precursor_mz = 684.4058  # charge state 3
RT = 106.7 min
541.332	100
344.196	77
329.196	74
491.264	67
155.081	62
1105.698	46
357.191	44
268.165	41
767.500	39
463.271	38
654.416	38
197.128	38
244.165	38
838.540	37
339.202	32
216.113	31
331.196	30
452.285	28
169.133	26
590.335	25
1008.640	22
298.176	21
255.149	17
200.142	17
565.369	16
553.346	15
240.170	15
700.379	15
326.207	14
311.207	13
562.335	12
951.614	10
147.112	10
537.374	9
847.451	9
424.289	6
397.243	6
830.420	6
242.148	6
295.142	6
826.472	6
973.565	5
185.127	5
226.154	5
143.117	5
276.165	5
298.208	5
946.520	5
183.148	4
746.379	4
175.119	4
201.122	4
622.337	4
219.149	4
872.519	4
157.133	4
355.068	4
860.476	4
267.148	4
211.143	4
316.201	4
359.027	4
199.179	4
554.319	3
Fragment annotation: 147.112 is y1 | 244.165 is y2 | 331.196 is y3 | 541.332 is y5 | 654.416 is y6 | 767.500 is y7 | 838.540 is y8 | 951.614 is y9 | 1008.640 is y10 | 1105.698 is y11 | 553.346 is y11++ | 357.191 is b2 | 700.379 is b5 | 847.451 is b6 | 946.520 is b7 | 226.154 is y2-H2O | 216.113 is a1 | 329.196 is a2 | 155.081 is internal PG | 157.133 is internal LA-CO | 169.133 is internal PV-CO | 183.148 is internal LP-CO | 185.127 is internal LA | 197.128 is internal PV | 201.122 is internal LS | 211.143 is internal LP | 242.148 is internal GLA | 267.148 is internal FF-CO | 268.165 is internal PGL | 295.142 is internal FF | 298.176 is internal PLS | 339.202 is internal PGLA | 344.196 is internal PVF | 452.285 is internal PGLAL | 491.264 is internal PVFF | 565.369 is internal PGLALL | 590.335 is internal PVFFV
Peptide call: [Carbamidomethyl]-WLPVFFVPGLALLPLSPK (moderate)
Measured neutral mass: 2050.196 Da

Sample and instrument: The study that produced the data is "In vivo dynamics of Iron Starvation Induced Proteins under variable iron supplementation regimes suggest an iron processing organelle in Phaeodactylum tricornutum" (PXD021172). The biological material was derived from Phaeodactylum tricornutum. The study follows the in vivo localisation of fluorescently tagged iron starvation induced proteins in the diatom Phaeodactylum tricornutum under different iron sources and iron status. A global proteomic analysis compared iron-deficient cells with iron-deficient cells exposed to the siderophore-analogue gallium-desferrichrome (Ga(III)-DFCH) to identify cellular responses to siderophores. Recorded for this sample: material: cells. The proteins underwent trypsin digestion. MS used: Q Exactive Plus.